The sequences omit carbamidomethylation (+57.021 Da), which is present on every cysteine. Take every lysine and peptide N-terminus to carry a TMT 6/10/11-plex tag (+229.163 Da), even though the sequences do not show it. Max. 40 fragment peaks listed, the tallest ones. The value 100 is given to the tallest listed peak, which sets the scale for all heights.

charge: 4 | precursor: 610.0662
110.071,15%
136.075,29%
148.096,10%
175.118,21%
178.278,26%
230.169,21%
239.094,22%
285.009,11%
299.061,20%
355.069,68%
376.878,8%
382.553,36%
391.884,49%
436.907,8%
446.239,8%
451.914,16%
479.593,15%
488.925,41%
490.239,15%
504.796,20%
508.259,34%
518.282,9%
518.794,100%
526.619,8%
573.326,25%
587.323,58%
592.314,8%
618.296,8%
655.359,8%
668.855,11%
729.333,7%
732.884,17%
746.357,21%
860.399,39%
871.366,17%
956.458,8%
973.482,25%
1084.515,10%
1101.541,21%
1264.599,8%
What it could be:
1. YDNGKHYQINQQWER	99%
PTMs: only the fixed ones
Theoretical neutral mass: 2436.2340 Da
Mass error: +0.7 ppm
Cleavage: one end was not made by the enzyme
Stretches of unproven order: Y1-D2, N3-K5, W13-E14
Peak identities: 110.071 immonium H | 136.075 immonium Y | 175.118 y_1 | 230.169 tag ion | 391.884 b_6 3+ | 446.239 b_7 3+ | 488.925 b_8 3+ | 490.239 y_3 | 508.259 b_2 | 518.794 b_5 2+ | 526.619 b_9 3+ | 587.323 b_6 2+ | 618.296 y_4 | 668.855 b_7 2+ | 729.333 y_5-NH3 | 732.884 b_8 2+ | 746.357 y_5 | 860.399 y_6 | 956.458 y_7-NH3 | 973.482 y_7 | 1084.515 y_8-NH3 | 1101.541 y_8 | 1264.599 y_9

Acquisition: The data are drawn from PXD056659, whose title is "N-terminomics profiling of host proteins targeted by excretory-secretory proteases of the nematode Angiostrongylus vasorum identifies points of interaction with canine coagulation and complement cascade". Organisms in this study: Canis lupus familiaris and Angiostrongylus vasorum. Recorded for this sample: material: serum; health: healthy; tmt channels: Angiostrongylus vasorum ESP-treated and PBS control, 5 dogs each; extract: post-polymer N-terminal peptides (TAILS). Protein cleavage by trypsin. Instrument: Orbitrap Fusion Lumos (fragmentation by HCD).